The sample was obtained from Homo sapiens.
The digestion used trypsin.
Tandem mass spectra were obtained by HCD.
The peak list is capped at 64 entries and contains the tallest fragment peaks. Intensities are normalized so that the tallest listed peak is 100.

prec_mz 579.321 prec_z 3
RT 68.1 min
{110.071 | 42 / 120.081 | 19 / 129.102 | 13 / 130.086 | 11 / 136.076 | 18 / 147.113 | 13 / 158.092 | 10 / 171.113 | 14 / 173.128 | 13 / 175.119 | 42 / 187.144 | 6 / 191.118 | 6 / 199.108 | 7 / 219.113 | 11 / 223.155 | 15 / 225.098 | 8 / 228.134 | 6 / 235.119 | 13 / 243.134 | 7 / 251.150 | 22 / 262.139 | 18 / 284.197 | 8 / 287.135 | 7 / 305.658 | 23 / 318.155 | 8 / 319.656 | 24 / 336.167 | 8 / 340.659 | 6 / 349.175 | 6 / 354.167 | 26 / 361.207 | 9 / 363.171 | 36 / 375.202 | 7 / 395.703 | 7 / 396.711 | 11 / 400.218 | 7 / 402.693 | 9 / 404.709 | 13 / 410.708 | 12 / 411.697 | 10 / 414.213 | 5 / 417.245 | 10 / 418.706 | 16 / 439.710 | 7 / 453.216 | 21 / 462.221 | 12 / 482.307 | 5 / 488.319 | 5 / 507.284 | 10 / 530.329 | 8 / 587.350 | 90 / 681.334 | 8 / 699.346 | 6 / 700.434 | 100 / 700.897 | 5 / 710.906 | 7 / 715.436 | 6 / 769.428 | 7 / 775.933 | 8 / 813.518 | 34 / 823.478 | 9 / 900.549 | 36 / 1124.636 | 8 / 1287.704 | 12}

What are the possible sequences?
TPHLYSHSILGLLER
Confidence: confident, 99%

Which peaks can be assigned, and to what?
imm H at 110.071, imm Y at 136.076, y1-NH3 at 158.092, a2 at 171.113, y1 at 175.119, b2 at 199.108, internal HL-CO at 223.155, internal SH at 225.098, internal PH at 235.119, internal LE at 243.134, internal HL at 251.150, internal ILG at 284.197, y2-NH3 at 287.135, b3-H2O at 318.155, b3 at 336.167, y3-NH3 at 400.218, internal HLY at 414.213, y3 at 417.245, b7²⁺ at 418.706, b8-H2O²⁺ at 453.216, b8²⁺ at 462.221, y4 at 530.329, y5 at 587.350, b6-H2O at 681.334, b6 at 699.346, y6 at 700.434, y12²⁺ at 700.897, y13²⁺ at 769.428, y7 at 813.518, y8 at 900.549, y10 at 1124.636, y11 at 1287.704

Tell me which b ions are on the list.
b2, b3, b6, b7 and b8.

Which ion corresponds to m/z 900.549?
The identity of the m/z 900.549 peak is y8: the last 8 residues (SILGLLER), charge 1+.